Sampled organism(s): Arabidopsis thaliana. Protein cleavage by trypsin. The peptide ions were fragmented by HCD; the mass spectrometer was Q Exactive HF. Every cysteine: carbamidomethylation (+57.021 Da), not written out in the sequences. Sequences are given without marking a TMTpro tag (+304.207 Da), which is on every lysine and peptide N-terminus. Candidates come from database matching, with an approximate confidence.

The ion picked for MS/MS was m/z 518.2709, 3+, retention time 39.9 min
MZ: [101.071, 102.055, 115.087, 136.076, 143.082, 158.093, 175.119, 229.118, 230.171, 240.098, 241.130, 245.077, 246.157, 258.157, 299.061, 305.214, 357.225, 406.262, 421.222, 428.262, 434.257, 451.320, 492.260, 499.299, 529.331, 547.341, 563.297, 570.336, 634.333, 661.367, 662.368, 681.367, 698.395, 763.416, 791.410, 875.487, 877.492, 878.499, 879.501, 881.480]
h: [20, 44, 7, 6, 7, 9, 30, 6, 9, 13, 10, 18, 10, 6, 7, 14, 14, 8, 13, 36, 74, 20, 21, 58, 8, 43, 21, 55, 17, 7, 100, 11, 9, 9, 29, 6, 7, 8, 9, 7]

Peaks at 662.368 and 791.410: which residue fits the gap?
A difference of 129.042 is observed; it matches glutamate (E), residue mass 129.043.

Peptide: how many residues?
Its length is 11 residues.

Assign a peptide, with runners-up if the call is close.
ELDEQAAAVM[Oxidation]R
Confidence: confident
Could also be: none found

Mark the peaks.
m/z 101.071: imm(Q)
m/z 102.055: imm(E)
m/z 115.087: internal AA-CO
m/z 143.082: internal AA
m/z 158.093: y(1)-NH3
m/z 175.119: y(1)
m/z 229.118: internal LD
m/z 245.077: internal DE
m/z 258.157: y(2)-CH4SO
m/z 305.214: tag ion
m/z 357.225: y(3)-CH4SO
m/z 406.262: a(1)
m/z 421.222: y(3)
m/z 428.262: y(4)-CH4SO
m/z 434.257: b(1)
m/z 492.260: y(4)
m/z 499.299: y(5)-CH4SO
m/z 529.331: b(2)-H2O
m/z 547.341: b(2)
m/z 563.297: y(5)
m/z 570.336: y(6)-CH4SO
m/z 634.333: y(6)
m/z 662.368: b(3)
m/z 698.395: y(7)-CH4SO
m/z 763.416: a(4)
m/z 791.410: b(4)

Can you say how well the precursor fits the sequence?
By calculation the m/z is 518.2702, which means an error of +1.4 ppm.